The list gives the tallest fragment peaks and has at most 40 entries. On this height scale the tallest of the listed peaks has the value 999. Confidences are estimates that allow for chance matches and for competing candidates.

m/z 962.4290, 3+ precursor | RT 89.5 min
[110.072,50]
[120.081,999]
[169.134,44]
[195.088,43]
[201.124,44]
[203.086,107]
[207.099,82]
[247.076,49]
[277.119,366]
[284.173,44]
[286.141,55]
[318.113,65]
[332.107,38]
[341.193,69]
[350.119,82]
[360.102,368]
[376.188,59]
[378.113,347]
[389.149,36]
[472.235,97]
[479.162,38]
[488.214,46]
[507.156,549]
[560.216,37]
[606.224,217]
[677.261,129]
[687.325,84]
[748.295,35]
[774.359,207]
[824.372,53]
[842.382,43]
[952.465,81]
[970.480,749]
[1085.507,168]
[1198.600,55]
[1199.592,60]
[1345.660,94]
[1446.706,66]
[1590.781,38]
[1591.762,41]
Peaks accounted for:
immonium H 110.072
immonium F 120.081
int. GH 195.088
int. AM 203.086
int. MD 247.076
int. FE 277.119
y2 284.173
int. DLG 286.141
int. AMD 318.113
y3 341.193
a3 350.119
b3-18 360.102
int. FEV 376.188
b3 378.113
int. AAMD 389.149
y4 472.235
a4 479.162
b4 507.156
b5 606.224
b6 677.261
y6 687.325
b7 748.295
y7 774.359
y9-18 952.465
y9 970.480
y10 1085.507
y11 1198.600
y12 1345.660
y13 1446.706
Candidates:
1. C[Pyro-carbamidomethyl]SFEVAAMDLGMGSTFLDPVSSQMGHK (medium)
Neutral mass: 2884.265 Da

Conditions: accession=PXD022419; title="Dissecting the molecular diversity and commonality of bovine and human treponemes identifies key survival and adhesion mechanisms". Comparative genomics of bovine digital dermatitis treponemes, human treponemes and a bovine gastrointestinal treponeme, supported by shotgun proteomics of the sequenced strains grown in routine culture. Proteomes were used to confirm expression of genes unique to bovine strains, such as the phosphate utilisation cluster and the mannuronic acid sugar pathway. The proteins were cleaved with trypsin. Instrument for these spectra: Q Exactive.